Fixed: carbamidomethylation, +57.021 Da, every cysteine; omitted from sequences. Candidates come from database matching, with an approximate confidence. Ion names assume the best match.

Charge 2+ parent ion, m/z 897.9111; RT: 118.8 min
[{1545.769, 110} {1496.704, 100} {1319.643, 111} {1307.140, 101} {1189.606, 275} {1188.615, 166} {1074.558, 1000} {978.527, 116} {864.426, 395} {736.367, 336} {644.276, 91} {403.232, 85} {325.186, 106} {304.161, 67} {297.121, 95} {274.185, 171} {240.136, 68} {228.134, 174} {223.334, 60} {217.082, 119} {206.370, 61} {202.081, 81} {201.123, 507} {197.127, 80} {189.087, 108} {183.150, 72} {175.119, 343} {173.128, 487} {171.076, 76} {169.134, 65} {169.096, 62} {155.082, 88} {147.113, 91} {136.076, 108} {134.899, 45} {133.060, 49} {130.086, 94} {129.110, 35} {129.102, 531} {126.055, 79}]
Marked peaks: 175.119: y1+ +R; 274.185: y2+ +V; 403.232: y3+ +E; 736.367: y6+ +TMT; 864.426: y7+ +Q; 1074.558: y9+ +PI; 1188.615: y10+ +N; 1319.643: y11+ +M; 217.082: b2+ +SE; 189.087: a2+; 202.081: internal-NS; 325.186: internal-NPI
Best hit: SENSGMNPIQTMTEVR isolated at M+1
Certainty: fairly high
Modified residues: none; Monoisotopic mass: 1792.8084 Da; Matched intensity: 44%; Protein: T-complex protein 1 subunit epsilon (CCT5, P48643); Organism: Homo sapiens; Precursor neutral mass: 1793.808 Da (M+1 peak); Residues whose order the peaks leave open: S1-E2, N3-G5, P8-I9, T11-T13

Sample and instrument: The material is from Homo sapiens. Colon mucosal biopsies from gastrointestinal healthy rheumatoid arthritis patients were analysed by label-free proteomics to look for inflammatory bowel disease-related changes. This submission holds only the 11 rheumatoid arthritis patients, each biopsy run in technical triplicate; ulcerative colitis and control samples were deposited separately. Experimental condition: material: colon mucosa biopsy; clinical group: rheumatoid arthritis, gastrointestinal healthy; method: label-free LC-MS/MS, Q Exactive Plus, positive DDA. Method used for fragmentation: HCD.